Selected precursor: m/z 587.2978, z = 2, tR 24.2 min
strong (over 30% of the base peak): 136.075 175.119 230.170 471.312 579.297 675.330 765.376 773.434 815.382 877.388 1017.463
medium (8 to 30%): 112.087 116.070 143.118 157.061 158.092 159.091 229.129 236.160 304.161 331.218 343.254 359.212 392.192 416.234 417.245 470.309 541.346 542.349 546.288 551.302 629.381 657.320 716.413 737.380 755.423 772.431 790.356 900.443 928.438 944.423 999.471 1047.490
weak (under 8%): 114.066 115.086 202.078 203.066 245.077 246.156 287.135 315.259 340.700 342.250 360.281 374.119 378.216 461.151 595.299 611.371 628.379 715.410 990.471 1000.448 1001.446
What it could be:
1. (tmt)-EGYWYAR	98%
Mods: a TMT 6/10/11-plex tag on the N-terminus | Formula: C53[13C]4H77N12[15N]O14 | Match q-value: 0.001 | Observed mass: 1172.581 Da | Residues whose order the peaks leave open: none
Identified fragments:
* 175.119 = y1
* 246.156 = y2
* 595.299 = y4
* 815.382 = y6
* 359.212 = b1
* 416.234 = b2
* 579.297 = b3
* 765.376 = b4
* 928.438 = b5
* 999.471 = b6
* 158.092 = y1-NH3
* 229.129 = y2-NH3
* 392.192 = y3-NH3
* 331.218 = a1
* 551.302 = a3
* 737.380 = a4
* 900.443 = a5
* 112.087 = immonium R-NH3
* 136.075 = immonium Y
* 159.091 = immonium W
* 230.170 = cleaved tag

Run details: Sample species: Chryseobacterium sp. P567. Experimental condition: strain: WX1; material: cells; time: 24 h; medium: doxycycline degradation medium. The protease here was trypsin. Spectra from Orbitrap Exploris 480, fragmentation method HCD.